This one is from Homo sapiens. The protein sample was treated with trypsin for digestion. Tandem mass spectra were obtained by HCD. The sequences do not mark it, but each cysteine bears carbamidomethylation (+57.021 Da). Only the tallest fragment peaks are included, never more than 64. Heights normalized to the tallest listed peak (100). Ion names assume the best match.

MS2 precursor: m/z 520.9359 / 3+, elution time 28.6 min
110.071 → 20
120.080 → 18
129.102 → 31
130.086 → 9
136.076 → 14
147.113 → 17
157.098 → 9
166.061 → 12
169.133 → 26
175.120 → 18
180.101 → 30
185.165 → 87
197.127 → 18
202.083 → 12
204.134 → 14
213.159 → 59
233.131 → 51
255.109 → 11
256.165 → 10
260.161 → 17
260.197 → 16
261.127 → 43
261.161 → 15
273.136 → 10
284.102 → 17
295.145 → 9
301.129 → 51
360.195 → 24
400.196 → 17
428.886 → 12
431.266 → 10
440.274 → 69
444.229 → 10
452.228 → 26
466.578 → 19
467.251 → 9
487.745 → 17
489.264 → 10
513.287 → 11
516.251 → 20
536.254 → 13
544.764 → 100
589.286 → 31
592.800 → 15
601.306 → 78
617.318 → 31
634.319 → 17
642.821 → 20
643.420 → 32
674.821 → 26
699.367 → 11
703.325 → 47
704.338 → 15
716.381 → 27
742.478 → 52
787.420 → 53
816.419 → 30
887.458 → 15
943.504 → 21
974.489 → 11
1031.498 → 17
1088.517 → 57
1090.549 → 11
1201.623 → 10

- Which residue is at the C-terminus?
  Arginine, R.

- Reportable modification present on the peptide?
  Yes. To be listed: oxidation on M3.

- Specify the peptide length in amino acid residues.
  Number of residues: 14.

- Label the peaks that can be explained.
  175.120 y1
452.228 y3
589.286 y4
295.145 y4++
703.325 y5
816.419 y6
887.458 y7
444.229 y7++
974.489 y8
487.745 y8++
1031.498 y9
516.251 y9++
1088.517 y10
544.764 y10++
1201.623 y11
601.306 y11++
674.821 y12++
213.159 b2
360.195 b3
400.196 y6-NH3++
536.254 y10-NH3++
592.800 y11-NH3++
642.821 y12-CH4SO++
185.165 a2
202.083 internal-GGS
233.131 internal-LM[Oxidation]-CO
261.127 internal-LM[Oxidation]
110.071 immonium H
136.076 immonium Y

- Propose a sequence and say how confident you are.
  {"VLM[Oxidation]LGGSALNHNYR": "99%"}

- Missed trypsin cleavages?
  No, none.